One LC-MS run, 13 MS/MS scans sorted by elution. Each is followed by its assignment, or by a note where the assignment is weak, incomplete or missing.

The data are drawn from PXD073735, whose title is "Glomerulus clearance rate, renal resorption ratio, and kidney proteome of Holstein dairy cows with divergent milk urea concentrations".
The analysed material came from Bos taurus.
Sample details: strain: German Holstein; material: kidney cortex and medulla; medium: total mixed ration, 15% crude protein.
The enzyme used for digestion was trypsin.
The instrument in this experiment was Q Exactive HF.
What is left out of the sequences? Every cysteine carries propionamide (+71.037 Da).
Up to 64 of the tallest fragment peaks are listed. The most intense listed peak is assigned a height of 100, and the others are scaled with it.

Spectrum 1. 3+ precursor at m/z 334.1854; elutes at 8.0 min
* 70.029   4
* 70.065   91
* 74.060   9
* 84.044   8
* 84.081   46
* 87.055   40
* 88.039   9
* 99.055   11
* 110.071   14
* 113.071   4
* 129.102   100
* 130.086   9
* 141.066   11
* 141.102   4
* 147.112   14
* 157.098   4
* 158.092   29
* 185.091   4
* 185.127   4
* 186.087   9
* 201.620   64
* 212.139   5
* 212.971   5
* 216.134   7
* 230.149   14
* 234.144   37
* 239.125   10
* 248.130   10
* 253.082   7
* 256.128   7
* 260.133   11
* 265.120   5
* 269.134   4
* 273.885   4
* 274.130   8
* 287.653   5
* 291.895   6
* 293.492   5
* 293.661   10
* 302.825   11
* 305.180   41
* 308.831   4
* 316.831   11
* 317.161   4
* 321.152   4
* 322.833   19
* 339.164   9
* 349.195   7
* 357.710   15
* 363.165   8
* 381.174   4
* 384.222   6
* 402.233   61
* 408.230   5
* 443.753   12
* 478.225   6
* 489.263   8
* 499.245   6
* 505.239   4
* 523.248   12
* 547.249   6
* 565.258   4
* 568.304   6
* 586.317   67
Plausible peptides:
1. NATKPSPASK (very strong, 99%)
Calculated monoisotopic mass: 999.5349 Da
Source protein: Sidoreflexin (SFXN5, A0A3Q1MSZ0)
Fragment assignments:
immonium P 70.065
y1^2 74.060
immonium K-17 84.081
a1 87.055
y1-18 129.102
y1-17 130.086
y1 147.112
internal PS-28 157.098
a2 158.092
internal PS 185.091
b2 186.087
y4^2 201.620
internal TK-18 212.139
y2-18 216.134
internal TK 230.149
y2 234.144
b5-17^2 248.130
internal SPA 256.128
y6^2 293.661
y3 305.180
y7-17^2 349.195
y7^2 357.710
y4-18 384.222
y4 402.233
y8^2 408.230
y9^2 443.753
y5 489.263
y6-18 568.304
y6 586.317

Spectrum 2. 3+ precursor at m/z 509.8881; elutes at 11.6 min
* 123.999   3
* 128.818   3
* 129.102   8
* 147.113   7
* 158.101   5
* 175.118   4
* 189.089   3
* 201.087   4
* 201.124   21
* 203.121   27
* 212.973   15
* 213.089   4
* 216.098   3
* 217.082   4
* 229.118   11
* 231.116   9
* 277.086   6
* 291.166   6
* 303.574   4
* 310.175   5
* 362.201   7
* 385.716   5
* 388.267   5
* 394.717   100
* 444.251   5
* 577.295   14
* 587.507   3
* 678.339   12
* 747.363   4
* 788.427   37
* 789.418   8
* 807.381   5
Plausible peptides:
1. VESEEM[Oxidation]ETSQAGSK (very strong, 99%)
Calculated monoisotopic mass: 1526.6406 Da
Source protein: Heat shock 70 kDa protein 4 (HSPA4, E1BBY7)
Fragment assignments:
y1-18 129.102
y1 147.113
a2 201.124
internal AGS 216.098
b2 229.118
y3 291.166
y4 362.201
y6 577.295
y7 678.339
y8 807.381

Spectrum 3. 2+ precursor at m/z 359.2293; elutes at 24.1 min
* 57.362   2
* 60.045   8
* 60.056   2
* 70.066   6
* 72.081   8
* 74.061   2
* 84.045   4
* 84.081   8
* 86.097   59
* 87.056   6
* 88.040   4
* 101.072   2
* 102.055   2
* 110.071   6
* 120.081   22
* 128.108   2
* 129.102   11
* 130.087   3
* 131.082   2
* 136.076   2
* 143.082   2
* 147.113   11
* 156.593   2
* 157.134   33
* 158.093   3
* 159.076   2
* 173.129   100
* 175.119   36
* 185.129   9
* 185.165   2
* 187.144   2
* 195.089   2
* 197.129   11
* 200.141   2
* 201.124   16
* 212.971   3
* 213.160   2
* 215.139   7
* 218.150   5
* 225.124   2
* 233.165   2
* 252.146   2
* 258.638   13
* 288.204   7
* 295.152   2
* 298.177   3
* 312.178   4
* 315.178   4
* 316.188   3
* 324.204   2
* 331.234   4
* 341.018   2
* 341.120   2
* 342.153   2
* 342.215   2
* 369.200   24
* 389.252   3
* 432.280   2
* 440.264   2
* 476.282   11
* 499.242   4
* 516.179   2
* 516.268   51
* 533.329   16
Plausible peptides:
1. AITTLAK (strong, 95%)
Calculated monoisotopic mass: 716.4432 Da
Source protein: Chloride voltage-gated channel Ka (CLCNKA, E1B792)
Fragment assignments:
immonium T 74.061
immonium K-17 84.081
immonium L/I 86.097
y1-18 129.102
y1-17 130.087
y1 147.113
a2 157.134
b2 185.129
y2-18 200.141
y2-17 201.124
y2 218.150
internal ITT-18 298.177
internal ITT 316.188
y3 331.234
y4 432.280
y5 533.329

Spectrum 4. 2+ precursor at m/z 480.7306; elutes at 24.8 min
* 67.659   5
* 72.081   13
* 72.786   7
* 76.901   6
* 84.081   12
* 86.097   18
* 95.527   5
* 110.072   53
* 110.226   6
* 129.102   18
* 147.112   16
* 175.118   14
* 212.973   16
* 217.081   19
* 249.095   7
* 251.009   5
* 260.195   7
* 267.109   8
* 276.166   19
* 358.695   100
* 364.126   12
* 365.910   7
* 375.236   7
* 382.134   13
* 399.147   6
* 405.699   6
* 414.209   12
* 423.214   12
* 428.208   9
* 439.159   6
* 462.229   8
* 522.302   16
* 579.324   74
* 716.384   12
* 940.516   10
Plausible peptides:
1. DEHGYIAR (very strong, 99%)
Calculated monoisotopic mass: 959.4461 Da
Source protein: Heat shock protein beta-6 (HSPB6, Q148F8)
Fragment assignments:
immonium L/I 86.097
immonium H 110.072
y1 175.118
a2 217.081
internal EH-18 249.095
internal EH 267.109
y6^2 358.695
b3-18 364.126
b3 382.134
y7-18^2 414.209
y7^2 423.214
b4 439.159
y4 522.302
y5 579.324
y6 716.384

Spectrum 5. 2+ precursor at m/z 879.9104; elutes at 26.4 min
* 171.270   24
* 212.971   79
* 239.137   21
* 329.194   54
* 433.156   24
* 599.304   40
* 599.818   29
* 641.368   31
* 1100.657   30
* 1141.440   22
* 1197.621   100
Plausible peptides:
1. TSEDEPSEKDALQPGR (strong, 90%)
Calculated monoisotopic mass: 1757.8068 Da
Source protein: Fructose-1,6-bisphosphatase isozyme 2 (FBP2, Q2KJJ9)
Fragment assignments:
y3 329.194
b4 433.156
y11^2 599.304
y6 641.368
y11 1197.621

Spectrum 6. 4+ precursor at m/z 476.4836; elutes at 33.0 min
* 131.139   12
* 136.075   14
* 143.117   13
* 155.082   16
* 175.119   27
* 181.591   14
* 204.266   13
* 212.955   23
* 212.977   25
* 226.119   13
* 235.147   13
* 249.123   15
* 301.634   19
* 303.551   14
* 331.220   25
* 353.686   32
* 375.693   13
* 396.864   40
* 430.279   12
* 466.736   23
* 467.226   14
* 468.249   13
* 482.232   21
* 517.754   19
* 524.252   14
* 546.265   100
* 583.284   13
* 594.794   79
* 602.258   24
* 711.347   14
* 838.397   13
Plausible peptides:
1. NKM[Oxidation]PDLPGAAGEPYDRR (very strong, 99%)
Calculated monoisotopic mass: 1901.9054 Da
Fragment assignments:
immonium Y 136.075
internal PG 155.082
y1 175.119
b2-17 226.119
b5^2 301.634
y2 331.220
y5^2 353.686
y11^3 396.864
y8^2 482.232
y9^2 517.754
y10^2 546.265
y11^2 594.794
b5 602.258

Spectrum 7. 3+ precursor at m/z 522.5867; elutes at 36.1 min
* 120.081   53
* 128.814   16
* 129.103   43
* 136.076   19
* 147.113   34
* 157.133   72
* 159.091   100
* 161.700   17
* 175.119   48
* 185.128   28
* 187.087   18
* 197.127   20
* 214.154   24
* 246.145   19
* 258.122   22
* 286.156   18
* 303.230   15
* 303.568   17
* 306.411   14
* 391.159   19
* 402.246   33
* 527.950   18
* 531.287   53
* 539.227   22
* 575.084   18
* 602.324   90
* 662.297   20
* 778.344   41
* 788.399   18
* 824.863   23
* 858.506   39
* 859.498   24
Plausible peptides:
1. NTGHEPAAWAEVQR (strong, 90%)
Calculated monoisotopic mass: 1564.7383 Da
Source protein: Aminopeptidase NAALADL1 (NAALADL1, A6QPB7)
Fragment assignments:
immonium W 159.091
y1 175.119
internal AW 258.122
y3 402.246
y4 531.287
y5 602.324
b8 778.344
y6 788.399

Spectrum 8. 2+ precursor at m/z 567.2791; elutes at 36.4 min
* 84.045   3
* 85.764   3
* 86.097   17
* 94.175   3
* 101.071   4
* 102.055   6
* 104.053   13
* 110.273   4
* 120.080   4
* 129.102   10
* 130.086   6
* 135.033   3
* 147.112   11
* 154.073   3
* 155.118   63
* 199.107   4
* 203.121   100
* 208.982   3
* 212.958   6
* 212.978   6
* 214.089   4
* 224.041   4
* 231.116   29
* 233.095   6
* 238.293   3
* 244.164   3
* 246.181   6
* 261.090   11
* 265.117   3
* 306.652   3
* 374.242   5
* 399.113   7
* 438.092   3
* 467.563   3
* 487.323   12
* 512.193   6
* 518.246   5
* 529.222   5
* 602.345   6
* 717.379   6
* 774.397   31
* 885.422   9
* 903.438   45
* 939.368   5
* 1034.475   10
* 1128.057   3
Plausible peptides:
1. VMEGDDLQVK (very strong, 99%)
Calculated monoisotopic mass: 1132.5434 Da
Fragment assignments:
immonium E-18 84.045
immonium L/I 86.097
immonium Q 101.071
immonium E 102.055
immonium M 104.053
y1-18 129.102
y1-17 130.086
y1 147.112
a2 203.121
b2 231.116
internal ME-28 233.095
y2 246.181
internal ME 261.090
y3 374.242
y4 487.323
y5 602.345
y6 717.379
y7 774.397
y8-18 885.422
y8 903.438
y9 1034.475

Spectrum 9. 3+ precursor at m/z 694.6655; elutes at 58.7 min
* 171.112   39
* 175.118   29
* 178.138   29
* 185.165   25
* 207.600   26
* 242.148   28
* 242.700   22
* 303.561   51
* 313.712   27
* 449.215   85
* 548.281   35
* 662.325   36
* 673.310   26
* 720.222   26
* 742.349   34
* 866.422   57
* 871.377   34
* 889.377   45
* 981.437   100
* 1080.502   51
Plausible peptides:
1. QTVTGGESEIVDGFNVCQK (strong, 90%)
Calculated monoisotopic mass: 2080.9735 Da
Source protein: gamma-butyrobetaine dioxygenase (BBOX1, F1N4U6)
Fragment assignments:
y3 449.215
y4 548.281
y5 662.325
b7 673.310
y7 866.422
b9-18 871.377
b9 889.377
y8 981.437
y9 1080.502

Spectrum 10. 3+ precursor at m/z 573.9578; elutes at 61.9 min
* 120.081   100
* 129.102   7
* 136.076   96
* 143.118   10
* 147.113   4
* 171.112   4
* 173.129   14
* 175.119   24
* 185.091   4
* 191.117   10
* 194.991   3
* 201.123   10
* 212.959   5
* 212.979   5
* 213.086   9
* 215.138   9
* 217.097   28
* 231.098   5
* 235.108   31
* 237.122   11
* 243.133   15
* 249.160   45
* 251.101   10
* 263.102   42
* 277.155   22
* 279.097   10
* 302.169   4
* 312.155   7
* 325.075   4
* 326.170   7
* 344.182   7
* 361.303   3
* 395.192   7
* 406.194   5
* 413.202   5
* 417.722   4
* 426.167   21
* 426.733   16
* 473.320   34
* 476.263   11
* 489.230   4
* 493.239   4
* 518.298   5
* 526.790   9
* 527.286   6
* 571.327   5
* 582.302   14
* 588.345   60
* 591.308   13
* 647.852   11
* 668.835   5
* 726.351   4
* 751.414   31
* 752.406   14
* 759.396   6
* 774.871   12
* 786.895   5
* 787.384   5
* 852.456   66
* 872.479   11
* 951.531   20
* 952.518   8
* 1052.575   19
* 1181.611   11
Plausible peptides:
1. FDYIETVTYDGLKR (very strong, 99%)
Calculated monoisotopic mass: 1718.8516 Da
Source protein: Low-density lipoprotein receptor-related protein 2 (LRP2, F1N6H1)
Fragment assignments:
immonium F 120.081
immonium Y 136.076
internal GL-28 143.118
internal GL 171.112
internal TV-28 173.129
y1 175.119
internal TV 201.123
internal ET-18 213.086
internal IE-28 215.138
internal ET 231.098
a2 235.108
internal IE 243.133
internal YI-28 249.160
internal DY-28 251.101
b2 263.102
internal YI 277.155
internal DY 279.097
internal TVT 302.169
internal IET-18 326.170
internal IET 344.182
internal YIE 406.194
y7-18^2 417.722
b3 426.167
y7^2 426.733
y4 473.320
y8^2 476.263
y9^2 526.790
y5-17 571.327
y10-18^2 582.302
y5 588.345
y10^2 591.308
y11^2 647.852
y6 751.414
y13^2 786.895
y7 852.456
y8 951.531
y9 1052.575
y10 1181.611

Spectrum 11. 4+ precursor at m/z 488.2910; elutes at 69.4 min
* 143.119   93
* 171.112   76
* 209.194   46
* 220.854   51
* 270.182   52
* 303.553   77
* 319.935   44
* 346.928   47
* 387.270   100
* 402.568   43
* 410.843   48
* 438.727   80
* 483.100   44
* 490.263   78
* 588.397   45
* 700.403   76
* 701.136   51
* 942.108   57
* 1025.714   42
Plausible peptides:
1. GIVVGIKLDQGVAPLAGTNK (weak, 60%)
Fragment assignments:
a2 143.119
b2 171.112
b3 270.182
y5 490.263
y7 700.403

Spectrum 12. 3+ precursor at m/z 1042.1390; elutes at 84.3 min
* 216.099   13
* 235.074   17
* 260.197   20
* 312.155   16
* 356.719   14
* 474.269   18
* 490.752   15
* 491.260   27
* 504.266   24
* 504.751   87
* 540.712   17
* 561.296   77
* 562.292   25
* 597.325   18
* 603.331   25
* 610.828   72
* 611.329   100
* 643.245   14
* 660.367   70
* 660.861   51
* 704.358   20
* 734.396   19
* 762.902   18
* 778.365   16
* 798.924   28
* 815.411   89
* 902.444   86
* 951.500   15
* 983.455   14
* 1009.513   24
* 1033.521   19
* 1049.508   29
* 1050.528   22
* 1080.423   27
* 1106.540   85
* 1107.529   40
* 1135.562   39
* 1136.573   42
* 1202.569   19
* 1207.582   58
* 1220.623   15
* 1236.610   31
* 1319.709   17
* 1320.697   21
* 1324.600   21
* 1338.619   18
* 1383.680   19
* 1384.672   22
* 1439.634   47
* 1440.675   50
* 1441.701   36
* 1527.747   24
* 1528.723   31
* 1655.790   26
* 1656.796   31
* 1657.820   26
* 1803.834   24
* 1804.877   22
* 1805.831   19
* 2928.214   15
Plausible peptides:
1. YLGDQDATM[Oxidation]SILDISM[Oxidation]MTGFSPDVEDLK (strong, 85%)
Calculated monoisotopic mass: 3123.3974 Da
Source protein: Complement C3 (C3, Q2UVX4)
Fragment assignments:
y2 260.197
internal PDV 312.155
y4 504.266
y5 603.331
y7 815.411
y8 902.444
y9 1049.508
b10-18 1080.423
y10 1106.540
y11 1207.582
b12 1324.600
y12 1338.619
b13 1439.634

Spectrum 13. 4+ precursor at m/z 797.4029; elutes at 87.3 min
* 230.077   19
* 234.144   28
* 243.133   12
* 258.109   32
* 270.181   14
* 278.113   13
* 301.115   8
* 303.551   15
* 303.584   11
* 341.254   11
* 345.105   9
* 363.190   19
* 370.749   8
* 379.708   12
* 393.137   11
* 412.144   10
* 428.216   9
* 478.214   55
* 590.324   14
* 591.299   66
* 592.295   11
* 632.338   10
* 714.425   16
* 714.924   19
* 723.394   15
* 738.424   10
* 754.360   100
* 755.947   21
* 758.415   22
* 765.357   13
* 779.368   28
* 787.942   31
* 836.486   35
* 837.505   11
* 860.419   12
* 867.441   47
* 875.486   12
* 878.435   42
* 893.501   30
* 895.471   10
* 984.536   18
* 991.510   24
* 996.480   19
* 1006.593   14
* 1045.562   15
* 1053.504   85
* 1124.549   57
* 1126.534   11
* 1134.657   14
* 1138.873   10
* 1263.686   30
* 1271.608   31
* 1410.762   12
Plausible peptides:
1. LVGVGPEALGLQEFLDGGYFAGELYLDESK (very strong, 99%)
Calculated monoisotopic mass: 3185.5809 Da
Source protein: Prostamide/prostaglandin F synthase (PRXL2B, Q58CY6)
Fragment assignments:
internal DGG 230.077
y2 234.144
internal EL 243.133
internal QE 258.109
b3 270.181
internal GGY 278.113
y3 363.190
internal DGGY 393.137
internal GLQE 428.216
y4 478.214
y5 591.299
b8 723.394
y6 754.360
b9 836.486
y7 867.441
b10-18 875.486
b10 893.501
y8 996.480
b11 1006.593
y9 1053.504
y10 1124.549
b12 1134.657
b13 1263.686
y11 1271.608
b14 1410.762